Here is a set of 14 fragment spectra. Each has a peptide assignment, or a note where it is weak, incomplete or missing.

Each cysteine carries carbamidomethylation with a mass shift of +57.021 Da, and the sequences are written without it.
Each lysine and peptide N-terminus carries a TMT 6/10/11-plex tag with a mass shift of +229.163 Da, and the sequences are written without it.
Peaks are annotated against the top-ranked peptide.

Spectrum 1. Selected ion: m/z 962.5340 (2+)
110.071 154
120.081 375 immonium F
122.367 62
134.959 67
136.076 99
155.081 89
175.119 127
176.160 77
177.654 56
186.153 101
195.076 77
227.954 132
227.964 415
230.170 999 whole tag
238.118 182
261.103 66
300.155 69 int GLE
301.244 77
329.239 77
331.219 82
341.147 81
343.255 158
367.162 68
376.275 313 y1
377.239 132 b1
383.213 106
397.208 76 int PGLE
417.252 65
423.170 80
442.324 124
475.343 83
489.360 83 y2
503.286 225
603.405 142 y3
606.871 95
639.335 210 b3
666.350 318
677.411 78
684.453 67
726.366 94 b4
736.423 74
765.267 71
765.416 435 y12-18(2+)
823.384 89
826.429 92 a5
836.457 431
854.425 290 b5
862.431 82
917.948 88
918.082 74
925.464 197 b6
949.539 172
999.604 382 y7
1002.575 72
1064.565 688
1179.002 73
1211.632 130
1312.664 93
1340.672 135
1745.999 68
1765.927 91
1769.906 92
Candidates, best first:
1) FFDSQAPGLENIK (98%)
Modified residues: only the fixed ones
Precursor error: +1.4 ppm
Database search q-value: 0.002
Measured neutral mass: 1923.053 Da
Stretches of unproven order: F2-D3, P7-E10

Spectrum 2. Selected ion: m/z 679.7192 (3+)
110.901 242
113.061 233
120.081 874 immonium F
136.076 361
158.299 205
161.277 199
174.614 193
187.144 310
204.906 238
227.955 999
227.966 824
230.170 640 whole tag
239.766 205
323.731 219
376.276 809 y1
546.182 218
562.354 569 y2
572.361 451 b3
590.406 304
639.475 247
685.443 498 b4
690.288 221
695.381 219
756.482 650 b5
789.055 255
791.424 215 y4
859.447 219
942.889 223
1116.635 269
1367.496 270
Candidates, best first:
1) LQTLAFETLNDWK (95%)
Modified residues: only the fixed ones
Precursor error: +0.5 ppm
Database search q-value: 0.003
Measured neutral mass: 2036.136 Da
Stretches of unproven order: L1-T3, F6-L9, N10-D11

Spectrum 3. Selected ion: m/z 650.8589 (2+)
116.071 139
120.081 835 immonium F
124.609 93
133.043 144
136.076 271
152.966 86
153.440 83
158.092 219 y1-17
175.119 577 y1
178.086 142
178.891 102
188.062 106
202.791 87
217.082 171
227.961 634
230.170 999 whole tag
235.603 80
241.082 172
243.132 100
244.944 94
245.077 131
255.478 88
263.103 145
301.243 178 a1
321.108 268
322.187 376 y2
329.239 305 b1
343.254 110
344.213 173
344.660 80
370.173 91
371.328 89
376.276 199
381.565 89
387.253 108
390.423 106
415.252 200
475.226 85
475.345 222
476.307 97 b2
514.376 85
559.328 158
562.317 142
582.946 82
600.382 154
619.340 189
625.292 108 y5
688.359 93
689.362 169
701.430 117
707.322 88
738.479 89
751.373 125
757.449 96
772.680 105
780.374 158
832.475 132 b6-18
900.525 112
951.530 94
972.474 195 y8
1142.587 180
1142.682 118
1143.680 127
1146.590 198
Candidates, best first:
1) VFSLSSEFR (70%)
Measured neutral mass: 1299.703 Da

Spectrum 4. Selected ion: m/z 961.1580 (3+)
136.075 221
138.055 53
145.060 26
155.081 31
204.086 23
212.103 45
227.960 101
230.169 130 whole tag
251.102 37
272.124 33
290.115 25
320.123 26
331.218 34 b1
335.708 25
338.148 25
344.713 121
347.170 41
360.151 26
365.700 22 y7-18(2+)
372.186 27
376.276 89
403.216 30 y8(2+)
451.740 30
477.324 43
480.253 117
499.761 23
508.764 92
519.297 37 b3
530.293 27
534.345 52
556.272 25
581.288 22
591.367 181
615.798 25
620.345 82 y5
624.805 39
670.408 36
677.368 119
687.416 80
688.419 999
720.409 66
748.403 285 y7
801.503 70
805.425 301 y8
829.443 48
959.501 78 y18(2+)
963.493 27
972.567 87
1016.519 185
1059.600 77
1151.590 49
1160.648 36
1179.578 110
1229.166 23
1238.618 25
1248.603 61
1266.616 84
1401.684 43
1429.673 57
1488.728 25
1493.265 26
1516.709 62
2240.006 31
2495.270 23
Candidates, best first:
1) TTSECRAFNTRPIEPSGGATTRSR (65%)
Measured neutral mass: 2880.452 Da

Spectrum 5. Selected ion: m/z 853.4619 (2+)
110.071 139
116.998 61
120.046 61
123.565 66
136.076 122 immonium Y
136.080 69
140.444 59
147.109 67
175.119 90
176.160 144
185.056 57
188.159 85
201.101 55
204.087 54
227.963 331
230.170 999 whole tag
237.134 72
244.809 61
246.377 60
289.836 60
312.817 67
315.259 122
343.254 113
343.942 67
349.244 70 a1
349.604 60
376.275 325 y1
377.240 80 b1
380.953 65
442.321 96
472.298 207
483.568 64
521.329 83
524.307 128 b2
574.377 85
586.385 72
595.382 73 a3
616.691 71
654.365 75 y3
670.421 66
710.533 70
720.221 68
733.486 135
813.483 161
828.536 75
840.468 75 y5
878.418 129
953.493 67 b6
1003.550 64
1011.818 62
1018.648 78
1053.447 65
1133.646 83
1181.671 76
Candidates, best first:
1) FFVQDSVYDK (80%)
Measured neutral mass: 1704.909 Da

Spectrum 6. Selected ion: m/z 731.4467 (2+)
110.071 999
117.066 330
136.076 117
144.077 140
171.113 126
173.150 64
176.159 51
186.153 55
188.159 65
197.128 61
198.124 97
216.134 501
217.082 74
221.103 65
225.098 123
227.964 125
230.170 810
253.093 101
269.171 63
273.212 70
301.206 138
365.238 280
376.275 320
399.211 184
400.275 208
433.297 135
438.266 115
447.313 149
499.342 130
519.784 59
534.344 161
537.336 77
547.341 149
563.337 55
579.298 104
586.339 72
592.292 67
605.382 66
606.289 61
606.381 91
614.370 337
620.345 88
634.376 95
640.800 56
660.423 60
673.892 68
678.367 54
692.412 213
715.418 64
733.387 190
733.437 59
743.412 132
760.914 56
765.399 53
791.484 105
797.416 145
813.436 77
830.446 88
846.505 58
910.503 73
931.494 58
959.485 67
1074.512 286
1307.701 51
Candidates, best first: unassigned
Measured neutral mass: 1460.879 Da

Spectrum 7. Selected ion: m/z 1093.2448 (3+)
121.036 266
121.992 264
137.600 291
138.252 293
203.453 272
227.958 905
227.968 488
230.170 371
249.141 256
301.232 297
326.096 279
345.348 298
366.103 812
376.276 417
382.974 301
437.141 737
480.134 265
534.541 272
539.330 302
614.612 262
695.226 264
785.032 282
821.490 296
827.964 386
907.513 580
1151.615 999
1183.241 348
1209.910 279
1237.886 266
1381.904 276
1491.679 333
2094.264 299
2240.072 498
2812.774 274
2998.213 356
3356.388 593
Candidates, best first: none found
Measured neutral mass: 3276.713 Da

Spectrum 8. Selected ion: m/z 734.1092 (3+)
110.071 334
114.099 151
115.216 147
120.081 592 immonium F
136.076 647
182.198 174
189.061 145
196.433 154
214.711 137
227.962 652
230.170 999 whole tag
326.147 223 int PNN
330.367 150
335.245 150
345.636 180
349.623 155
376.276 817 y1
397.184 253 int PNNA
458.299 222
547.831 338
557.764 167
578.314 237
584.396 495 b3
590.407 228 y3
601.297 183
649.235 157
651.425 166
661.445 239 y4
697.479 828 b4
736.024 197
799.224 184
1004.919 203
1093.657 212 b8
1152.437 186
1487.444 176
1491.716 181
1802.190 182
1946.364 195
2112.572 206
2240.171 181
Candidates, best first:
1) LLQLPNNAFEGLATLK (90%)
Modified residues: only the fixed ones
Precursor error: +1.1 ppm
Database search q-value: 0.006
Measured neutral mass: 2199.306 Da
Stretches of unproven order: L1-Q3, P5-A8, F9-L12, T14-L15

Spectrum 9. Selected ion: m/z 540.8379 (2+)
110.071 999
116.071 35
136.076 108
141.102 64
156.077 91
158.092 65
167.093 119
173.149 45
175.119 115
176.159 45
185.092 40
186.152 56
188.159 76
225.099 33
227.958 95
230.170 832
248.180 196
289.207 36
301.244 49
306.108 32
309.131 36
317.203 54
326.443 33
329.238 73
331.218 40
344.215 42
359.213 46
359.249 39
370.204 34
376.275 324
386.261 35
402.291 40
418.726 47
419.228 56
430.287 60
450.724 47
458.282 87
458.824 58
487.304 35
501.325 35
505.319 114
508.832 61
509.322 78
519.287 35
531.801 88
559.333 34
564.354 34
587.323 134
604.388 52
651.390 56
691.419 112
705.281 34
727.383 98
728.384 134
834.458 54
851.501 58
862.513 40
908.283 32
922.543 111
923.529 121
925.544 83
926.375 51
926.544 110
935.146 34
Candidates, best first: unknown
Measured neutral mass: 1079.661 Da

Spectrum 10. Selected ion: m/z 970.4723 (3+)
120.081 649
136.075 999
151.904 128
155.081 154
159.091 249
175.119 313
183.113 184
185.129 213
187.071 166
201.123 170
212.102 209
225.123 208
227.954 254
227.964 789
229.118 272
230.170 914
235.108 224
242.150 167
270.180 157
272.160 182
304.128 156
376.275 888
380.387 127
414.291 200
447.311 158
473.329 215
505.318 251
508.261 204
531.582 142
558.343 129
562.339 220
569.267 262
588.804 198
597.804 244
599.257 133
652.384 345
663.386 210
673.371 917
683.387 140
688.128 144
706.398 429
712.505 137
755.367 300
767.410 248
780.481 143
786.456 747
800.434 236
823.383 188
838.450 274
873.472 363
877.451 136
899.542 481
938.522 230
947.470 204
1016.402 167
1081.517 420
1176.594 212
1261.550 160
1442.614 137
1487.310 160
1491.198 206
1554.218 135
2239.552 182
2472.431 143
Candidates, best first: unidentified
Measured neutral mass: 2908.395 Da

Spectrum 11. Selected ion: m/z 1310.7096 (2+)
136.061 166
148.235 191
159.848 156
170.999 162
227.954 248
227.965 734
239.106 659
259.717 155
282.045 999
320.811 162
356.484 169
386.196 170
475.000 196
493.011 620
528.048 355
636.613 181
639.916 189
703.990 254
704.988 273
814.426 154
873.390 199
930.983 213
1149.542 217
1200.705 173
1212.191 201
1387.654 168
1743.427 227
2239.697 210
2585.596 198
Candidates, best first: no peptide assigned
Measured neutral mass: 2619.405 Da

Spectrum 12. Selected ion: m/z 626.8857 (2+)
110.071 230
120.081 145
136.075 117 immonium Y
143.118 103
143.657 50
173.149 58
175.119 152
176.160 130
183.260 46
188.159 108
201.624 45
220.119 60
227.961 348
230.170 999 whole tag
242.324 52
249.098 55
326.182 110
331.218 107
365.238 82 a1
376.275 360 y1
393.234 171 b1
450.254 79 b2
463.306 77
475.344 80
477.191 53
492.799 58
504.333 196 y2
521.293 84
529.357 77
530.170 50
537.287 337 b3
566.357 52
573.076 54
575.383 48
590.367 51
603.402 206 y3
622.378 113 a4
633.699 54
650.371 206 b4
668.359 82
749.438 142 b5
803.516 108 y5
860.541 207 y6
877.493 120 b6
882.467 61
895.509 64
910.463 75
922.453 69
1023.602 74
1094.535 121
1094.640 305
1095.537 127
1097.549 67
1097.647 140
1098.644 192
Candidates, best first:
1) YGSIVQK (85%)
Modified residues: only the fixed ones
Precursor error: -1.9 ppm
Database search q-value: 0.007
Measured neutral mass: 1251.757 Da
Stretches of unproven order: none

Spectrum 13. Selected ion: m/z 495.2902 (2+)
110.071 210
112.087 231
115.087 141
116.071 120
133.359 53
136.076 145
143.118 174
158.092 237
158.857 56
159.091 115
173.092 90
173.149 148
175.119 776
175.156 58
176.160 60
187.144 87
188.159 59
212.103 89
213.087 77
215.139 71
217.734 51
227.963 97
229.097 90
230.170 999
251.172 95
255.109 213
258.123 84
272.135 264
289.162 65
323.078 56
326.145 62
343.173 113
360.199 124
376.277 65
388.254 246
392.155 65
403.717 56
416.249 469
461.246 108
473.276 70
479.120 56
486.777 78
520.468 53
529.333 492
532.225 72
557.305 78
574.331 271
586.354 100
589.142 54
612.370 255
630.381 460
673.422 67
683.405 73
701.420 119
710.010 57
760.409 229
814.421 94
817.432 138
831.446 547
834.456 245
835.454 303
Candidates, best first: unassigned
Measured neutral mass: 988.566 Da

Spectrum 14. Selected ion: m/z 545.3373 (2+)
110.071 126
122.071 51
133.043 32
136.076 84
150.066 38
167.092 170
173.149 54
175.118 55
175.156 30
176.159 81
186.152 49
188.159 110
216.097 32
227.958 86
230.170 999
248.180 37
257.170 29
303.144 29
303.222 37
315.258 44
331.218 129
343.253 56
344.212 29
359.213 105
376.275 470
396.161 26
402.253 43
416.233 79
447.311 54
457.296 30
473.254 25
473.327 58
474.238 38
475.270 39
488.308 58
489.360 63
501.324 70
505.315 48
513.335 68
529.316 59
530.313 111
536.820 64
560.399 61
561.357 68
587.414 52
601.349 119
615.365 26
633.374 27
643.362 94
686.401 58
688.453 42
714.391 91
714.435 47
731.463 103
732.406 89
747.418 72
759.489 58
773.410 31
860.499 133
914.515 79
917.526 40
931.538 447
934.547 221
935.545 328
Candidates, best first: no peptide assigned
Measured neutral mass: 1088.660 Da

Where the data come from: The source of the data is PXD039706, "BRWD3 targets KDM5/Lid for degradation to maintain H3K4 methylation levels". Species sampled: Drosophila melanogaster. Conditions of this sample: material: embryos; time: 18-24 h after egg laying; extract: anti-HA immunoprecipitation; mixed conditions: BRWD3-HA IP and Oregon-R control IP, 3 replicates each. Protease for the digest: trypsin. For these measurements the instrument was Orbitrap Fusion and fragmentation was done by HCD.